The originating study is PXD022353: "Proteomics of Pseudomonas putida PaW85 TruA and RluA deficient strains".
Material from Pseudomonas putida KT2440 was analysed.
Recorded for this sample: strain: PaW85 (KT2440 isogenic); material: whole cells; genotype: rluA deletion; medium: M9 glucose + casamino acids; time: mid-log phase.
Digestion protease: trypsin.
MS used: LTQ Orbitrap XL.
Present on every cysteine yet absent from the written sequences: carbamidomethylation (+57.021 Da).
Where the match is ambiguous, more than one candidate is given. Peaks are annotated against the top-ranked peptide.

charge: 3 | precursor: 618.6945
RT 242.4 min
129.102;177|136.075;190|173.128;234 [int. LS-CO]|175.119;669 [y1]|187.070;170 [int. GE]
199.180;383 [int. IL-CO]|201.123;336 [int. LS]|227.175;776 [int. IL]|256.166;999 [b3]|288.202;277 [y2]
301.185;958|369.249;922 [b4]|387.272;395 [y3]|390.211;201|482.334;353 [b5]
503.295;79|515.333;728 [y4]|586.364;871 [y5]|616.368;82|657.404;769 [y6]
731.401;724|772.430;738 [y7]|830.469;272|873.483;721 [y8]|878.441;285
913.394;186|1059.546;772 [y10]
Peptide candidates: {"AAILLLSLGETDAAQVLR": "very strong"}
Precursor error: -0.3 ppm
Share of listed intensity explained: 76%
Cleavages seen: 12 of 17
Protein's organism: Pseudomonas putida
Precursor neutral mass: 1853.062 Da
Stretches of unproven order: A1-I3, L6-L8, G9-E10